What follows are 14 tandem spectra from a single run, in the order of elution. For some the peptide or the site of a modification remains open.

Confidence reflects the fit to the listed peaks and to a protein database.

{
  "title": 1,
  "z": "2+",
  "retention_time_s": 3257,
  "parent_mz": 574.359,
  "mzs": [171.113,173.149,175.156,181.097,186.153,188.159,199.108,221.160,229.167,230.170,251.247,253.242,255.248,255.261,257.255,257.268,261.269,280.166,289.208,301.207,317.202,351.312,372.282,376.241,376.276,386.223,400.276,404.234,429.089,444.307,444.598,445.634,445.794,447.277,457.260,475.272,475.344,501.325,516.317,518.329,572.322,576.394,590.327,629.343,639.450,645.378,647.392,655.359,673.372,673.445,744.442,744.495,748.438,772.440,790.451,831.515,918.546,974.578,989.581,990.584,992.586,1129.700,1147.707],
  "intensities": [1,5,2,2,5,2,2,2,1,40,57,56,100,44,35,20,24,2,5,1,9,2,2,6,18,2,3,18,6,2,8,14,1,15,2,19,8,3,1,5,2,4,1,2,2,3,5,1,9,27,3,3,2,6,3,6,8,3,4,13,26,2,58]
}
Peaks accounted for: y1 = 376.276, y2 = 475.344, y3 = 576.394, y4 = 673.445, y6 = 831.515, b1 = 317.202, b2 = 404.234, b3 = 475.272, b4 = 572.322, b5 = 673.372, b6 = 772.440, b2-H2O = 386.223, b3-H2O = 457.260, b5-H2O = 655.359, a1 = 289.208, a2 = 376.241, a3 = 447.277, a5 = 645.378, a6 = 744.442, prec = 1147.707, cleaved tag = 230.170
Candidate: [TMT6plex]-SSAPTVK[TMT6plex], confident
Bonds covered: 6 of 6; Protein's organism: Cyprinodon variegatus; Precursor neutral mass: 1146.703 Da

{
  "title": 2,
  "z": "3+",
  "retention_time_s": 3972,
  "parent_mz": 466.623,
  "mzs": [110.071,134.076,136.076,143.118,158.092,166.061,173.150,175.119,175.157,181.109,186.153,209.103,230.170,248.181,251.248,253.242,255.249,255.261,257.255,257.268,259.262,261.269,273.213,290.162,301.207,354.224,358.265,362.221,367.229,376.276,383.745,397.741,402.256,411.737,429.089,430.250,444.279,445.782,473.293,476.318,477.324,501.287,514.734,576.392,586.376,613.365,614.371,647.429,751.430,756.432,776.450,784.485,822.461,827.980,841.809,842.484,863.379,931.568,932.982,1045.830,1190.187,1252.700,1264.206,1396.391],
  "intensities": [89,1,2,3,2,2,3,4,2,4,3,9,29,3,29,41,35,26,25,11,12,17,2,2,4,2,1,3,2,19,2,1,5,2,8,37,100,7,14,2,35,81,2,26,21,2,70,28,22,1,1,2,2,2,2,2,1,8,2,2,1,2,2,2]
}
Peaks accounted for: y1 = 376.276, y2 = 477.324, y3 = 576.392, y4 = 647.429, y5 = 784.485, b1 = 301.207, b2 = 430.250, b3 = 501.287, b4 = 614.371, b5 = 751.430, b6 = 822.461, b6++ = 411.737, y1-H2O = 358.265, y5-H2O++ = 383.745, a1 = 273.213, a2 = 402.256, a3 = 473.293, a4 = 586.376, internal-HA-CO = 181.109, internal-HA = 209.103, imm. H = 110.071, cleaved tag = 230.170
Candidate: [TMT6plex]-AEAIHAVTK[TMT6plex], confident
Bonds covered: 8 of 8; Protein's organism: Cyprinodon variegatus; Precursor neutral mass: 1396.847 Da

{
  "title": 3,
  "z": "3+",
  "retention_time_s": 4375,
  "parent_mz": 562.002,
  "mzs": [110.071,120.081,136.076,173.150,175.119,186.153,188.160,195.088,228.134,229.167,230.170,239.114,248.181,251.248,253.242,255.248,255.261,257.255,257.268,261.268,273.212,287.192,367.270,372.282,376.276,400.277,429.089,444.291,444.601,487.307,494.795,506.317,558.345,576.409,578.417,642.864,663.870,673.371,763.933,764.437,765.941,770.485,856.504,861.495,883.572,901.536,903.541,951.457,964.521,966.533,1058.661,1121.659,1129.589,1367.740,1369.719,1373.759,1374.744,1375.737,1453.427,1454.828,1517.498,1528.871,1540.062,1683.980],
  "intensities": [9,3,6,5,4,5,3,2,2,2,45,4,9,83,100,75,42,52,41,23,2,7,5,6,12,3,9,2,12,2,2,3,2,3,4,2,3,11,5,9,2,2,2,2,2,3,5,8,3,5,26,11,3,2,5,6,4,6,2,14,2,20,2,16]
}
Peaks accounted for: y1 = 376.276, y2++ = 367.270, y4++ = 506.317, y7++ = 642.864, b1 = 287.192, b2 = 400.277, b3 = 487.307, b4 = 558.345, b5 = 673.371, b7 = 951.457, a2 = 372.282, prec = 1683.980, imm. Y = 136.076, cleaved tag = 230.170
Candidate: [TMT6plex]-GISADYDK[TMT6plex]K[TMT6plex], fairly confident
Bonds covered: 7 of 8; Protein's organism: Cyprinodon variegatus; Precursor neutral mass: 1682.984 Da

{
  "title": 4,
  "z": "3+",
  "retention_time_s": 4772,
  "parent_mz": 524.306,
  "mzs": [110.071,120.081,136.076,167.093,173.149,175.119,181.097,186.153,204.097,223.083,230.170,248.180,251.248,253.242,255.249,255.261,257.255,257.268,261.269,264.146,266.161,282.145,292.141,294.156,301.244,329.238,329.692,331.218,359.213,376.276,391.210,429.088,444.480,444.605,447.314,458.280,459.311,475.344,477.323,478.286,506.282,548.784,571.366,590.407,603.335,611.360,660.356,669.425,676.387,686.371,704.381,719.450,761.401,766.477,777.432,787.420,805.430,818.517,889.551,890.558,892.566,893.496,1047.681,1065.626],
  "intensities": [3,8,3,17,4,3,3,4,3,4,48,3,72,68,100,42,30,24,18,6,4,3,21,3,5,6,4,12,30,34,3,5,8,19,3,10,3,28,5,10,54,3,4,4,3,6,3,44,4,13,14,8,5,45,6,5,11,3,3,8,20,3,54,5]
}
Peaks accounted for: y1 = 376.276, y2 = 475.344, y3 = 669.425, y4 = 766.477, y7 = 1065.626, b1 = 359.213, b2 = 506.282, b3 = 603.335, b4 = 704.381, b5 = 805.430, b7++ = 548.784, b4-H2O = 686.371, b5-H2O = 787.420, a1 = 331.218, a2 = 478.286, a4 = 676.387, a5 = 777.432, internal-PH[Carbamidomethyl]V = 391.210, imm. H = 110.071, imm. F = 120.081, cleaved tag = 230.170
Candidate: [TMT6plex]-EFPTTPH[Carbamidomethyl]VK[TMT6plex], fairly confident
Bonds covered: 8 of 8; Precursor neutral mass: 1569.896 Da

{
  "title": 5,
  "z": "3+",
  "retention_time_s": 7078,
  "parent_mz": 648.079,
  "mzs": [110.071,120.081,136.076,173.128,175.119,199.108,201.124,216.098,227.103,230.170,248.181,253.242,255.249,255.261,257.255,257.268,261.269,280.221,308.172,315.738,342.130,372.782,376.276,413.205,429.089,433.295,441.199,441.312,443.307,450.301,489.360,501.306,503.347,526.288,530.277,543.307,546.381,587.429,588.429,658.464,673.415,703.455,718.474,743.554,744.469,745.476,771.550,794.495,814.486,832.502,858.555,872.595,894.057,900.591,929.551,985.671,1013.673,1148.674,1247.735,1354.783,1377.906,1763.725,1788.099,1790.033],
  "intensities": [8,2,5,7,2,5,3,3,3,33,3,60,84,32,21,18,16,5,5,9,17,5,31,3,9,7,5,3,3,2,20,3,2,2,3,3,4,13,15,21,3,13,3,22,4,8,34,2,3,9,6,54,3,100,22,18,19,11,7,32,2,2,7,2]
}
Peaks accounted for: y1 = 376.276, y2 = 489.360, y3 = 588.429, y4 = 703.455, y5 = 832.502, y6 = 929.551, b1 = 587.429, b2 = 658.464, b3 = 771.550, b4 = 900.591, b5 = 1013.673, b8 = 1354.783, y5-H2O = 814.486, a3 = 743.554, a4 = 872.595, internal-PED = 342.130, internal-PEDV = 441.199, cleaved tag = 230.170
Candidate: [TMT6plex]-K[TMT6plex]ALELPEDVIK[TMT6plex], confident
Bonds covered: 10 of 10; Protein's organism: Cyprinodon variegatus; Precursor neutral mass: 1941.215 Da

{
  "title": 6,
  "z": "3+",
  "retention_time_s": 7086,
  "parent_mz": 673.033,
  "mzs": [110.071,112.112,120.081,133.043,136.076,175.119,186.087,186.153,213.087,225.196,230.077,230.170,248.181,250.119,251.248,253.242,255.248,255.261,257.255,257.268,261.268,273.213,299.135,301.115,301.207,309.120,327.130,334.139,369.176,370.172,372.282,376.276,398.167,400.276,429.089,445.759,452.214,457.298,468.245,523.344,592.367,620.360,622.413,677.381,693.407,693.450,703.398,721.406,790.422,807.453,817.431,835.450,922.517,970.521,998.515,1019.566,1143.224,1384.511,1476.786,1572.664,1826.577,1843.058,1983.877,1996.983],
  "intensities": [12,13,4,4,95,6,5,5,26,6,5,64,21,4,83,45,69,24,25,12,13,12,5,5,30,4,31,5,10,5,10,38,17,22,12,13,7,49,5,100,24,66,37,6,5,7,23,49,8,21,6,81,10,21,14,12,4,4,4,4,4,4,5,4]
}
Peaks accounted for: y1 = 376.276, y2 = 523.344, y3 = 622.413, y4 = 693.450, y6 = 922.517, y7 = 1019.566, b1 = 301.207, b2 = 400.276, b3 = 457.298, b4 = 620.360, b5 = 721.406, b6 = 835.450, b7 = 998.515, b5-H2O = 703.398, a1 = 273.213, a2 = 372.282, a4 = 592.367, a6 = 807.453, a7 = 970.521, internal-NA = 186.087, internal-PD = 213.087, internal-DN = 230.077, internal-DNA = 301.115, internal-PDN = 327.130, internal-PDNA = 398.167, imm. F = 120.081, imm. Y = 136.076, cleaved tag = 230.170
Candidate: [TMT6plex]-AVGYTNYPDNAVFK[TMT6plex], confident
Bonds covered: 12 of 13; Precursor neutral mass: 2016.077 Da

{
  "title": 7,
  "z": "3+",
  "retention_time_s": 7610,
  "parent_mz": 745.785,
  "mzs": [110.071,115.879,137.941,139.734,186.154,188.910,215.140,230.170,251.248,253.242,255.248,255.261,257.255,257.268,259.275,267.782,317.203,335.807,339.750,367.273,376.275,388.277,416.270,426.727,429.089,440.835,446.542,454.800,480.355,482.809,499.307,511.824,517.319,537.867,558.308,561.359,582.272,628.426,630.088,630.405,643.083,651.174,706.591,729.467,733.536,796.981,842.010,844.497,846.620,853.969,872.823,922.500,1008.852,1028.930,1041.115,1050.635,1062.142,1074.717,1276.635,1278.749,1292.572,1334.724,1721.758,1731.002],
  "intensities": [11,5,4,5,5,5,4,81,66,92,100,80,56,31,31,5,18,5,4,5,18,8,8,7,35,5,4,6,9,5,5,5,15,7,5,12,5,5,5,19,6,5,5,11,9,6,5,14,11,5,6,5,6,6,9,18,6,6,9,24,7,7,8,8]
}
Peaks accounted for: y1 = 376.275, y2 = 733.536, y2++ = 367.273, y3 = 846.620, y4++ = 480.355, y5 = 1074.717, y5++ = 537.867, b1 = 317.203, b2 = 416.270, b3 = 517.319, b4 = 630.405, b5 = 729.467, b6 = 844.497, b10 = 1276.635, b3-H2O = 499.307, a2 = 388.277, cleaved tag = 230.170
Candidate: [TMT6plex]-SVTLVDTSEDILK[TMT6plex]K[TMT6plex], confident
Bonds covered: 11 of 13; Protein's organism: Cyprinodon variegatus; Precursor neutral mass: 2234.333 Da

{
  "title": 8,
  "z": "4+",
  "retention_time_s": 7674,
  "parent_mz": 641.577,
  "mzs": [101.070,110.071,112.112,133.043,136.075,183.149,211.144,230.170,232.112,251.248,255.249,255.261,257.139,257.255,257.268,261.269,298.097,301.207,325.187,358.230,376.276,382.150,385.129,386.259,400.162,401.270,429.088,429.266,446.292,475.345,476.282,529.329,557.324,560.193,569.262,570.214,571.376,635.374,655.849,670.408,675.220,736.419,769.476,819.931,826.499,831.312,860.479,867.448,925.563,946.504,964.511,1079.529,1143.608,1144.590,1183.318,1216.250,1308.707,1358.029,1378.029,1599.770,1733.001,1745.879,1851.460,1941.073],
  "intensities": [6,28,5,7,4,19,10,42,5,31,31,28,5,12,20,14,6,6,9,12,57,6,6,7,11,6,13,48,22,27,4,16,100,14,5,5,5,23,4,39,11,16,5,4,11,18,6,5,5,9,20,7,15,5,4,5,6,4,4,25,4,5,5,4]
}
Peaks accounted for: y1 = 376.276, y2 = 475.345, y3 = 635.374, y4 = 736.419, y6 = 964.511, y7 = 1079.529, b1 = 301.207, b2 = 358.230, b3 = 429.266, b4 = 557.324, b5 = 670.408, b6 = 769.476, b7 = 826.499, b8 = 925.563, b13 = 1599.770, y6-H2O = 946.504, a3 = 401.270, a4 = 529.329, internal-C[Carbamidomethyl]H = 298.097, internal-HFD = 400.162, internal-N[Deamidated]C[Carbamidomethyl]HF = 560.193, imm. Q = 101.070, imm. H = 110.071, imm. C(cam) = 133.043, cleaved tag = 230.170
Candidate: [TMT6plex]-AGAQIVGVN[Deamidated]C[Carbamidomethyl]HFDPMTC[Carbamidomethyl]VK[TMT6plex], fairly confident
Bonds covered: 14 of 18; Precursor neutral mass: 2562.279 Da

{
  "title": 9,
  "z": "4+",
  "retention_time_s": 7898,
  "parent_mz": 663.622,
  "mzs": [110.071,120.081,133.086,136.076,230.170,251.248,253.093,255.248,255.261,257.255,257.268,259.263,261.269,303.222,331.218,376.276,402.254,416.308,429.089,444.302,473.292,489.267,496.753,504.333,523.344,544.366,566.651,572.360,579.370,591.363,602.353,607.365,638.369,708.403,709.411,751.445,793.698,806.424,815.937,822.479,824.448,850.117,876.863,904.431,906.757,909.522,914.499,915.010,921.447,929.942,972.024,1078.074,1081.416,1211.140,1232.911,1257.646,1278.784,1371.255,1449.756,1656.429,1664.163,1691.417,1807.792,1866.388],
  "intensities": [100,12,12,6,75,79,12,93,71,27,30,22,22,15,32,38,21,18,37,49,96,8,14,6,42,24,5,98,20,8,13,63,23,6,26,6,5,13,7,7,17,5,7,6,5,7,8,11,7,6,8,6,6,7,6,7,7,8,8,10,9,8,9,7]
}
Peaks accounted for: y1 = 376.276, y2 = 523.344, y3 = 638.369, y5 = 822.479, y6 = 909.522, y12++ = 914.499, b2 = 402.254, b3 = 473.292, b4 = 572.360, b5 = 709.411, b6 = 824.448, b14++ = 972.024, b6-H2O = 806.424, b8-H2O++ = 496.753, a4 = 544.366, imm. H = 110.071, imm. F = 120.081, cleaved tag = 230.170
Candidate: [TMT6plex]-ATAVHN[Deamidated]GEFK[TMT6plex]DLSLADFK[TMT6plex], fairly confident
Bonds covered: 11 of 17; Protein's organism: Cyprinodon variegatus; Precursor neutral mass: 2650.459 Da

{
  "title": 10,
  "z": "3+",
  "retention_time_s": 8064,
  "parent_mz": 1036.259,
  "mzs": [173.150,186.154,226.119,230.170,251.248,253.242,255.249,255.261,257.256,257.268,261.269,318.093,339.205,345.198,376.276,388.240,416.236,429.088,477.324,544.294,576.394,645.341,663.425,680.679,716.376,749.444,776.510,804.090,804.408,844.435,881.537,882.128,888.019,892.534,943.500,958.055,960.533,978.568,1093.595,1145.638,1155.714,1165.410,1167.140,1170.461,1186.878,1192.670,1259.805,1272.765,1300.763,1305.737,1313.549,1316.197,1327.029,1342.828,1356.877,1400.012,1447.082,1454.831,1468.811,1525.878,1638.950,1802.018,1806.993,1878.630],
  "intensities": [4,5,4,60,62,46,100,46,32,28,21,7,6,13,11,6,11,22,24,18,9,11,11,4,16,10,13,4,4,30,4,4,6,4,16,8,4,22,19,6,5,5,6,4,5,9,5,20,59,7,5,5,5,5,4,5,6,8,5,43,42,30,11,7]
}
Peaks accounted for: y1 = 376.276, y2 = 477.324, y3 = 576.394, y4 = 663.425, y5 = 776.510, y7 = 978.568, y8 = 1093.595, y9 = 1192.670, y10 = 1305.737, y11 = 1468.811, y15 = 1806.993, b1 = 345.198, b2 = 416.236, b3 = 544.294, b4 = 645.341, b5 = 716.376, b6 = 844.435, b7 = 943.500, b8 = 1300.763, b10 = 1454.831, b11 = 1525.878, b12 = 1638.950, b13 = 1802.018, b14++ = 958.055, a2 = 388.240, a8 = 1272.765, internal-PGA = 226.119, internal-N[Deamidated]SD = 318.093, internal-PGAL = 339.205, cleaved tag = 230.170
Candidate: [TMT6plex]-DAQTAQVK[TMT6plex]PGALYLVN[Deamidated]SDLSVTK[TMT6plex], confident
Bonds covered: 20 of 22; Precursor neutral mass: 3105.755 Da

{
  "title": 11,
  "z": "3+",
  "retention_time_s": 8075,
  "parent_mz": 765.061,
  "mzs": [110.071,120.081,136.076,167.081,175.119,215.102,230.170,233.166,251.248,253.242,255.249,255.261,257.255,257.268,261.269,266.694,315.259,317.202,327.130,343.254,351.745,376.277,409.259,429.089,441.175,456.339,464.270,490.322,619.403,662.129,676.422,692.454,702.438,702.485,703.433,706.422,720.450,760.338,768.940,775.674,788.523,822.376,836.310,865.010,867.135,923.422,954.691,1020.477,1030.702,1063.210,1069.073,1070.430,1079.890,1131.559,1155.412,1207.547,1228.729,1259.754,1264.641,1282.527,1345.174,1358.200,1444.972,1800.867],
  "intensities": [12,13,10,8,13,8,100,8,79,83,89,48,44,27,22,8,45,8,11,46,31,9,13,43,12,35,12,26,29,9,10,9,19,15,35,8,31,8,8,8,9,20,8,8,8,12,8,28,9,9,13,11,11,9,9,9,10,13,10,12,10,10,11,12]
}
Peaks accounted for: y1 = 175.119, y8 = 822.376, y9 = 923.422, y10 = 1020.477, b1 = 343.254, b2 = 456.339, b3 = 619.403, b4 = 720.450, b4-H2O = 702.438, a1 = 315.259, a4 = 692.454, internal-PN[Deamidated]GG = 327.130, internal-PN[Deamidated]GGN = 441.175, imm. Y = 136.076, cleaved tag = 230.170
Candidate: [TMT6plex]-ILYTIPN[Deamidated]GGNPTGASMTAER, leaning / [TMT6plex]-ILYTIPNGGN[Deamidated]PTGASMTAER, doubtful
Protein's organism: Cyprinodon variegatus; Precursor neutral mass: 2292.161 Da

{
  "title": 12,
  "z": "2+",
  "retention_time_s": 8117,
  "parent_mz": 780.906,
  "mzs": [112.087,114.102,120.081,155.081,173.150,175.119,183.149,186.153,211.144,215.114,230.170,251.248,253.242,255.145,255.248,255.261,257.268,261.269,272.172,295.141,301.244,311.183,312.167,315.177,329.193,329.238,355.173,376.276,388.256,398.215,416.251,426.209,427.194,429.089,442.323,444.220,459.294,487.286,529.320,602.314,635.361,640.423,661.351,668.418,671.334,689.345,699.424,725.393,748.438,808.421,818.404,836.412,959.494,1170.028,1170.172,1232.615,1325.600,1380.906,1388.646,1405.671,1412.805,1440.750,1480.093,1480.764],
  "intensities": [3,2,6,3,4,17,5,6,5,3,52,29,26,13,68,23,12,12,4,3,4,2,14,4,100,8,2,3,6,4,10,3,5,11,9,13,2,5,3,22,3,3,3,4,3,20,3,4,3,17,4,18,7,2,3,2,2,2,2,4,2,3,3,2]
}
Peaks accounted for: y1 = 175.119, y2 = 272.172, y3 = 329.193, y4 = 444.220, y7 = 725.393, y9 = 959.494, b1 = 416.251, b2 = 487.286, b3 = 602.314, b4 = 689.345, b5 = 836.412, b9 = 1232.615, y2-NH3 = 255.145, y3-H2O = 311.183, y3-NH3 = 312.167, y4-H2O = 426.209, y4-NH3 = 427.194, b4-H2O = 671.334, b5-H2O = 818.404, a1 = 388.256, a2 = 459.294, a4 = 661.351, a5 = 808.421, internal-GP = 155.081, internal-PI-CO = 183.149, internal-PI = 211.144, imm. R-NH3 = 112.087, imm. F = 120.081, cleaved tag = 230.170
Candidate: [TMT6plex]-WADSFPIAN[Deamidated]GPR, confident
Bonds covered: 9 of 11; Protein's organism: Cyprinodon variegatus; Precursor neutral mass: 1559.797 Da

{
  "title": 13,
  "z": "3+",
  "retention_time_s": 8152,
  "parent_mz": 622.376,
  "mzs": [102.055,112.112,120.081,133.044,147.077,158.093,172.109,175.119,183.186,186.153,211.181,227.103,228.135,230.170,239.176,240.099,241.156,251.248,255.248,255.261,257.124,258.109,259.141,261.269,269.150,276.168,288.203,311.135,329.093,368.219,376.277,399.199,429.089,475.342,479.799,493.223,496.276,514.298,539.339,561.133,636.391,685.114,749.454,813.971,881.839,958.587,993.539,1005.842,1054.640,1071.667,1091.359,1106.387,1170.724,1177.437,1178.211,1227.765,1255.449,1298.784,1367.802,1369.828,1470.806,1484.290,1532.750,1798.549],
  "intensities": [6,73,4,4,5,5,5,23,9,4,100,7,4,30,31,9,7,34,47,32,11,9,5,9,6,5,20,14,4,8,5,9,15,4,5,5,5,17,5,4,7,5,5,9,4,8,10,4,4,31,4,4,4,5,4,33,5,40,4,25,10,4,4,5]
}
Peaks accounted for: y1 = 175.119, y2 = 288.203, y6 = 958.587, y6++ = 479.799, y7 = 1071.667, y9++ = 636.391, b7 = 993.539, y1-NH3 = 158.093, y7-NH3 = 1054.640, imm. E = 102.055, imm. F = 120.081, cleaved tag = 230.170
Candidate: [TMT6plex]-DFTVTISPK[TMT6plex]EIR at M+1, tentative
Precursor neutral mass: 1864.106 Da (M+1 peak)

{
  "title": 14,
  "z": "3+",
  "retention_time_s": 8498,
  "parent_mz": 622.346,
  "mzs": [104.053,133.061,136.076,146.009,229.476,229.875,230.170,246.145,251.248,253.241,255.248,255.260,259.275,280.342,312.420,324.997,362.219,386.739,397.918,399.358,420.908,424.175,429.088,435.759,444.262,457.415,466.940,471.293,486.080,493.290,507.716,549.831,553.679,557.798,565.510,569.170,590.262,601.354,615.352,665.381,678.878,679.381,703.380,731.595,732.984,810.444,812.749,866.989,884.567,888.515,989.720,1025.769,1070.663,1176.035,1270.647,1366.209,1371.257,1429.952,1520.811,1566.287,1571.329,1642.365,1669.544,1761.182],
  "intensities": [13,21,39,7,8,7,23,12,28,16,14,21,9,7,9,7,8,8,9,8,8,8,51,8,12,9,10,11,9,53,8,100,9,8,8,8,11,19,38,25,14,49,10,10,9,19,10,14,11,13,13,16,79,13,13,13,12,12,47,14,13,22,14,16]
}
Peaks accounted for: y1 = 133.061, y2 = 246.145, b4 = 888.515, b5++ = 493.290, b6++ = 549.831, b7++ = 615.352, b8++ = 679.381, b9 = 1520.811, b10++ = 810.444, b11++ = 866.989, b4-H2O++ = 435.759, imm. M = 104.053, imm. Y = 136.076, cleaved tag = 230.170
Candidate: [TMT6plex]-GK[TMT6plex]EDPLMQYVLN, confident
Bonds covered: 8 of 11; Protein's organism: Cyprinodon variegatus; Precursor neutral mass: 1864.016 Da

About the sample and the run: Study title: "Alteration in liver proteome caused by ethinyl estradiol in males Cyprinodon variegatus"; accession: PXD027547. Species sampled: Cyprinodon variegatus. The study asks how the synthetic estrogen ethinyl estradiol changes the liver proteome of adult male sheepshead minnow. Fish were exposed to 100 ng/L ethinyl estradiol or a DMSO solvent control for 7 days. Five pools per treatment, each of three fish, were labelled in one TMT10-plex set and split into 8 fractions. Protease: trypsin. The instrument in this experiment was LTQ Orbitrap Elite.